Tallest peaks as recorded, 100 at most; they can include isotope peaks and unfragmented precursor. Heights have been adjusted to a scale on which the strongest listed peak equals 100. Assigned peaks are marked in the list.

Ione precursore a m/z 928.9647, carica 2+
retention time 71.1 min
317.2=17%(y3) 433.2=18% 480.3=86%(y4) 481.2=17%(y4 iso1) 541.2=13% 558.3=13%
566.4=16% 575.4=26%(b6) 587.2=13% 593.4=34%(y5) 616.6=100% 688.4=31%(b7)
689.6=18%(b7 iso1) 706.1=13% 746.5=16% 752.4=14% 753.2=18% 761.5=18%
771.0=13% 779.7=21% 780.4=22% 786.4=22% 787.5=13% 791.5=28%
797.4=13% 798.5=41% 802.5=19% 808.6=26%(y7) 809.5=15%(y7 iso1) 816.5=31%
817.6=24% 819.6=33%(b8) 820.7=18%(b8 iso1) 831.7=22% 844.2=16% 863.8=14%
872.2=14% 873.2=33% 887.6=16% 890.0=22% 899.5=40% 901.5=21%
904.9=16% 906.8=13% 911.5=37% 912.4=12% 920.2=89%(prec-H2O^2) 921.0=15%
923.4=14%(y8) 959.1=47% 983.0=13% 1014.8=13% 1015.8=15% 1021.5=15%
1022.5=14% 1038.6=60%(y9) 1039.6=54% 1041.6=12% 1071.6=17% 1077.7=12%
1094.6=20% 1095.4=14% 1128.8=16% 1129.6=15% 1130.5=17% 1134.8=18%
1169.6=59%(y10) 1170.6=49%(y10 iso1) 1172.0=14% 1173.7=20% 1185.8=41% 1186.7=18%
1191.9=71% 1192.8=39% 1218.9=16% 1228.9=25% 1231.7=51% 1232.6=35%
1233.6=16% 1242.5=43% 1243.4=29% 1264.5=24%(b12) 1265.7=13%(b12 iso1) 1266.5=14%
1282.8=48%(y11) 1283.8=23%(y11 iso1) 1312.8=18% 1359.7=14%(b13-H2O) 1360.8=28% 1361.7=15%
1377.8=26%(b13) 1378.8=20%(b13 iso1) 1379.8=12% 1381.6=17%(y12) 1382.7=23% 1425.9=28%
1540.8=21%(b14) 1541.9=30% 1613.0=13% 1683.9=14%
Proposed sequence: GAFSLVLMDDNTLYAAR (confidence 99%)
PTMs: none
Monoisotopic mass: 1855.9138 Da
Share of listed intensity explained: 32%
Cleavages seen: 9 of 16
Protein match: Amidophosphoribosyltransferase (purF, U1GEA0)
Residues: 186-202
Species: Cutibacterium granulosum

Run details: Origin (species): Cutibacterium granulosum DSM 20700. The sample was digested using trypsin. The instrument was Orbitrap Fusion Lumos, and the fragmentation method was CID. Fragment tolerance: 0.5 m/z.